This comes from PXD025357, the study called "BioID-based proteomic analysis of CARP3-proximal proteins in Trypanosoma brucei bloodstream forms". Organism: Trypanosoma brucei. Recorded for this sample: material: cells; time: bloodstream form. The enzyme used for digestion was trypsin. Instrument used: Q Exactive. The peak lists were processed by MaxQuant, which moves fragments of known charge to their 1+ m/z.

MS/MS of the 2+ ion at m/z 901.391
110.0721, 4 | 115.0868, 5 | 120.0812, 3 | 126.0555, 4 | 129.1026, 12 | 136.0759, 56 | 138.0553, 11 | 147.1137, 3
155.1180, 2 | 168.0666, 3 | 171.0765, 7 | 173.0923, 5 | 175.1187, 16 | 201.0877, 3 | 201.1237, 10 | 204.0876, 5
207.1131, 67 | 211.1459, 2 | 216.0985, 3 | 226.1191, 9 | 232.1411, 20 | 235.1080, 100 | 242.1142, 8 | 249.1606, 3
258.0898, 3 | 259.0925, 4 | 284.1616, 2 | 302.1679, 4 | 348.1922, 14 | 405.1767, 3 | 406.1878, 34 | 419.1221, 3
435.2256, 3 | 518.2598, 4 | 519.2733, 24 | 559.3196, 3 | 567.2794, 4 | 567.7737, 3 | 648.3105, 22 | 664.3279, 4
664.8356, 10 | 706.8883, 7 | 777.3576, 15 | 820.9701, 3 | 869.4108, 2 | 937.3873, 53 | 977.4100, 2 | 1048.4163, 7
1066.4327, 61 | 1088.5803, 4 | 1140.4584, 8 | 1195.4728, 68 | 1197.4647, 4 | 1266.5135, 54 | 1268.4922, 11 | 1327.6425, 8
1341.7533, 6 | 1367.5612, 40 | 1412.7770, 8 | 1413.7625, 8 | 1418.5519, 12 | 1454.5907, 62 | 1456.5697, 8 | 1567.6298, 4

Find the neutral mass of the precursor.
(m/z − 1.00728) × 2 = 1800.767 Da.

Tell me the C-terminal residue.
R = arginine.

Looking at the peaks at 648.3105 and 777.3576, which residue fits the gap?
The distance between the peaks is 129.0471, which fits the residue mass of glutamate (E), 129.0426.

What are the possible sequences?
* AYISTAEEC[+57.0215]EELC[+71.0371]GR 0.90

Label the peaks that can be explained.
136.0759: imm. Y; 173.0923: int TA; 175.1187: y1; 201.0877: int AE; 201.1237: int IS; 207.1131: a2; 232.1411: y2; 235.1080: b2; 259.0925: int EE; 348.1922: b3; 406.1878: y3; 419.1221: int EEC[+57.0215]; 435.2256: b4; 518.2598: b5-H2O; 519.2733: y4; 648.3105: y5; 777.3576: y6; 937.3873: y7; 1048.4163: y8-H2O; 1066.4327: y8; 1195.4728: y9; 1266.5135: y10; 1367.5612: y11; 1454.5907: y12

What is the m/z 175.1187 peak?
m/z 175.1187 is due to y1, that is, the last residue (R), charge 1+.